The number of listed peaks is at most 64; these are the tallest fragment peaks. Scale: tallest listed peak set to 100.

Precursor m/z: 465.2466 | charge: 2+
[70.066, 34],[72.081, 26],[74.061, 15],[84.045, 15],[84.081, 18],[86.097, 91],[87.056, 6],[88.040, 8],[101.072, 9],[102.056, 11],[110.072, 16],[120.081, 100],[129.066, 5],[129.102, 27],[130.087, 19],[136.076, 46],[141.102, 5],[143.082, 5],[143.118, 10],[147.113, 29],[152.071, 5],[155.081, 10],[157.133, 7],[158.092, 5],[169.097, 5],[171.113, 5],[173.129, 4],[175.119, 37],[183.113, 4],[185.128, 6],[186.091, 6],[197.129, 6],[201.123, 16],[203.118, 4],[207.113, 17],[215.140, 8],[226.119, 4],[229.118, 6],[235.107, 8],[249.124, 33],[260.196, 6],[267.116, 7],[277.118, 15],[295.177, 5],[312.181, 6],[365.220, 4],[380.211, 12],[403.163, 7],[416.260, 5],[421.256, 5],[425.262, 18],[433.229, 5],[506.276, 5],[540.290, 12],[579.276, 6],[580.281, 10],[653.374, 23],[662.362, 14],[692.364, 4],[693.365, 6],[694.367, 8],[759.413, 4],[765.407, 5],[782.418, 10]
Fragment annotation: imm. E-H2O 84.045; imm. L/I 86.097; imm. D 88.040; imm. E 102.056; imm. H 110.072; imm. F 120.081; y1-NH3 158.092; y1 175.119; int LD-CO 201.123; int LD 229.118; a2 249.124; b2 277.118; y2 312.181; y3 425.262; y4 540.290; y5 653.374; y6 782.418
Proposed sequence: FELDLHR 0.99
Mods: none; Mass error: +2.1 ppm; Explained intensity: 47%; Bond coverage: 6 of 6; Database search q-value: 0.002

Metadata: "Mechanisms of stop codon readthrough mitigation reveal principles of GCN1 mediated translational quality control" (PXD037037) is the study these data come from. Organisms in this study: Caenorhabditis elegans and Homo sapiens. Protease for the digest: trypsin. Spectra from Q Exactive HF, fragmentation method HCD.